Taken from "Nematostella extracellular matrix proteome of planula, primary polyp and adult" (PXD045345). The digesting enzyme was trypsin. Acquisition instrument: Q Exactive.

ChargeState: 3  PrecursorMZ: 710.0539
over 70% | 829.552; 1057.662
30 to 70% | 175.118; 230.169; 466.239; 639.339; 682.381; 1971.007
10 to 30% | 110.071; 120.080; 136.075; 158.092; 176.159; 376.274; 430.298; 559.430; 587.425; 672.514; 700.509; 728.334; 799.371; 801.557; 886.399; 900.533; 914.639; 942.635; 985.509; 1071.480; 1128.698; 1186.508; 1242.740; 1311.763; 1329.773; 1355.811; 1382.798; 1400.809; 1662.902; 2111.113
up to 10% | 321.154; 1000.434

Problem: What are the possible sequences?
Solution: [TMT6plex]-K[TMT6plex]LEIDANSAFDQYR
Confidence: 0.99

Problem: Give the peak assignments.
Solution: b5 at 1057.662, b3 at 829.552, intact tag at 230.169, y3 at 466.239, y1 at 175.118, a3 at 801.557, b7 at 1242.740, y9 at 1071.480, b8 at 1329.773, Imm-F at 120.080, Imm-Y at 136.075, b1 at 587.425, b6 at 1128.698, b11 at 1662.902, b8-H2O at 1311.763, b9 at 1400.809, a1 at 559.430, a2 at 672.514, y7 at 886.399, b4 at 942.635, y5 at 728.334, y10 at 1186.508, y1-NH3 at 158.092, b9-H2O at 1382.798, b2 at 700.509, a4 at 914.639, y6 at 799.371, y2-NH3 at 321.154

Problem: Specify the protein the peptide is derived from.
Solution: F-actin-capping protein subunit beta (capZ beta, I2G9C9), residues 95 to 108 (other genes whose proteins hold it: 2).

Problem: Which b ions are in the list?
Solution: b1, b2, b3, b4, b5, b6, b7, b8, b9 and b11.